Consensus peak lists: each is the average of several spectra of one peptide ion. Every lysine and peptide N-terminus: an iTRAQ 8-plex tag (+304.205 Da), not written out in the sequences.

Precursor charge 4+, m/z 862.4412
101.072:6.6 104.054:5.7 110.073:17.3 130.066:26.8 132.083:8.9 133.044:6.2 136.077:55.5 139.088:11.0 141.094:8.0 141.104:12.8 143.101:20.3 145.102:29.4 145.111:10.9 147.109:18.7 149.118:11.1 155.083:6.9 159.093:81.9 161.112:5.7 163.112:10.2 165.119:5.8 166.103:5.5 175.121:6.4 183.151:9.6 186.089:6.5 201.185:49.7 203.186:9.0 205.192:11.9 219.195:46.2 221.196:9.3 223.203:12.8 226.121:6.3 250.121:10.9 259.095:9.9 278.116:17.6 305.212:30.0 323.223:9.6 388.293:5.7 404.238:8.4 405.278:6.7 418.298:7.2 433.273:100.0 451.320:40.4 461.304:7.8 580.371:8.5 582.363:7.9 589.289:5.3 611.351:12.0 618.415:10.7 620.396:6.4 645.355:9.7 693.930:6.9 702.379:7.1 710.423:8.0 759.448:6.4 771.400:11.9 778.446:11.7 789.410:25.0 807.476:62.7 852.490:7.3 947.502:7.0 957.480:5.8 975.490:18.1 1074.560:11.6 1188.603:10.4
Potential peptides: {"QPDGSWVNYNYDWMFKPGAMK": "very strong, 99%"}
Explained intensity: 56% | Cleavages seen: 15 of 20 | From protein: Glycerophosphodiester phosphodiesterase, periplasmic (glpQ, P09394) | Stretches of unproven order: P2-D3, Y9-D12, G18-A19
Fragment matches: {"immonium Q": 101.07, "immonium M": 104.05, "immonium Y": 136.08, "internal-PG": 155.08, "immonium W": 159.09, "internal-PGA": 226.12, "internal-NY-CO": 250.12, "internal-NY": 278.12, "cleaved tag": 305.21, "y5^2+": 404.24, "a1": 405.28, "b1": 433.27, "y1": 451.32, "y2": 582.36, "y6^2+": 620.40, "b3": 645.36, "y7^2+": 693.93, "b4": 702.38, "y4": 710.42, "y8^2+": 759.45, "b5-H2O": 771.40, "b5": 789.41, "y5": 807.48, "y9^2+": 852.49, "a6": 947.50, "b6-H2O": 957.48, "b6": 975.49, "b7": 1074.56, "b8": 1188.60}

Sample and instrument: The sample was prepared from Escherichia coli. Note that fragmentation was by HCD.